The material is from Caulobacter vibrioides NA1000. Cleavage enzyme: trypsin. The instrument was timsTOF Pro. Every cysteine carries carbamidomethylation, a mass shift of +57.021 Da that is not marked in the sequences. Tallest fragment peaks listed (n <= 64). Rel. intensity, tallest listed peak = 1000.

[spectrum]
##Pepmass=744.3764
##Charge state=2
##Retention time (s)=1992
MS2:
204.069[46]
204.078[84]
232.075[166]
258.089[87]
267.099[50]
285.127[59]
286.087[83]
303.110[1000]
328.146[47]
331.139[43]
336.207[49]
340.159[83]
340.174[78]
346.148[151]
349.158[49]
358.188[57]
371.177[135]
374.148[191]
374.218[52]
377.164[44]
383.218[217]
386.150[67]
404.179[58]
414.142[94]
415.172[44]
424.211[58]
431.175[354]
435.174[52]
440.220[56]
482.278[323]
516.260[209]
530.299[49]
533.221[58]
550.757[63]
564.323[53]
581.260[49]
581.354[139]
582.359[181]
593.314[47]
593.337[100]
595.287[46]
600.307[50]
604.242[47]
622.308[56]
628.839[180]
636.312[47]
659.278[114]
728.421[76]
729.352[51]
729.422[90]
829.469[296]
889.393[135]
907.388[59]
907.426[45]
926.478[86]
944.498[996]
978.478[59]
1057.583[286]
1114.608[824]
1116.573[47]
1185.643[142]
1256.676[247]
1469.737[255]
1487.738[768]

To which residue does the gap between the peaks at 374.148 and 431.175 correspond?
Delta = 57.027; match: glycine (G) (residue mass 57.021).

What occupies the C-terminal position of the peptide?
It is arginine (R).

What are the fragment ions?
204.078  a2
232.075  b2
303.110  b3
374.148  b4
383.218  y3
431.175  b5
482.278  y4
564.323  y5-17
581.354  y5
593.314  y11^2
628.839  y12^2
659.278  b7
728.421  y6
829.469  y7
889.393  b9-18
907.388  b9
926.478  y8-18
944.498  y8
1057.583  y9
1114.608  y10
1185.643  y11
1256.676  y12
1487.738  precursor

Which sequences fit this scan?
CAAAGIDTFVVHAR
Estimated confidence: firm

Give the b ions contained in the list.
b2, b3, b4, b5, b7 and b9.

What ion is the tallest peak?
What appears at m/z 303.110 is b3, namely the first 3 residues (CAA), charge 1+.

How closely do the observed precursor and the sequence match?
That is an error of +2.1 ppm, since the calculated m/z is 744.3748.

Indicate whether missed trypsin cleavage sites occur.
Missed sites: 0.